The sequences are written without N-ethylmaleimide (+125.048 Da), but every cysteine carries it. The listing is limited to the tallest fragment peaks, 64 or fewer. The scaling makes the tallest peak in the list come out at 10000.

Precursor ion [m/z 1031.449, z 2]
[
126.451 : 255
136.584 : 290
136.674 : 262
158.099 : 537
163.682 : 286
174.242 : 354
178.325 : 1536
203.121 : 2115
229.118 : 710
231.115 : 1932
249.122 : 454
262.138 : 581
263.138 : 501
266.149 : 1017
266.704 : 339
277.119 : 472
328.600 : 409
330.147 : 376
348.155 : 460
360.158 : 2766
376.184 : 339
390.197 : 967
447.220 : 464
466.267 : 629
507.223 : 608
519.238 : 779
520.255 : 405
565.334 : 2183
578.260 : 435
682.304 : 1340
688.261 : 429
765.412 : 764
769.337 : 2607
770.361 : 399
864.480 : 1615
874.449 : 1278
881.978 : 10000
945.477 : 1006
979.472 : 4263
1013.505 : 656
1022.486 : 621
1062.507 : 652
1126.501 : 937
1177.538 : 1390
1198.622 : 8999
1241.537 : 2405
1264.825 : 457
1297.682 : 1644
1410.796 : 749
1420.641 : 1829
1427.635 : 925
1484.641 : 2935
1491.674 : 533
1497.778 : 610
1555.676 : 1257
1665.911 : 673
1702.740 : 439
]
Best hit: MVEFAGWDM(+15.99)PLSYEGADK
Est. probability: 0.99
Backbone bonds with an ion: 13 of 17; Protein: Aminomethyltransferase (FGENESH: predicted gene_3.132, A0A0K3CBB6); Location: 46-63; Species: Rhodotorula toruloides; Measured neutral mass: 2060.883 Da; Stretches of unproven order: M1-V2, P10-L11, G15-A16, D17-K18
Assignments:
| m/z | ion |
|---|---|
| 262.14 | y2 +DK |
| 390.20 | y4 +GA |
| 519.24 | y5 +E |
| 682.30 | y6 +Y |
| 769.34 | y7 +S |
| 979.47 | y9 +PL |
| 1126.50 | y10 +M(+15.99) |
| 1241.54 | y11 +D |
| 1427.64 | y12 +W |
| 1484.64 | y13 +G |
| 1555.68 | y14 +A |
| 1702.74 | y15 +F |
| 231.12 | b2 +MV |
| 360.16 | b3 +E |
| 507.22 | b4 +F |
| 578.26 | b5 +A |
| 1062.51 | y10-CH4SO |
| 1177.54 | y11-CH4SO |
| 1420.64 | y13-CH4SO |
| 1491.67 | y14-CH4SO |
| 203.12 | a2 |
| 330.15 | EFA-H2O internal |
| 348.16 | EFA internal |
| 376.18 | VEF internal |
| 447.22 | VEFA internal |
Likely interfering peptide: DLAPPASLVPGVAPSPAPSYR [z=2] - b2 229.12, b8 765.41, b9 864.48, y9 945.48, y12 1198.62, y13 1297.68

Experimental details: Species listed for the study: Yarrowia lipolytica and Rhodotorula toruloides. Recorded for this sample: strain: IFO0880; material: cells; method: label-free data-dependent acquisition, Orbitrap Fusion Lumos. Enzyme used for proteolysis: trypsin. Fragmentation was carried out by HCD.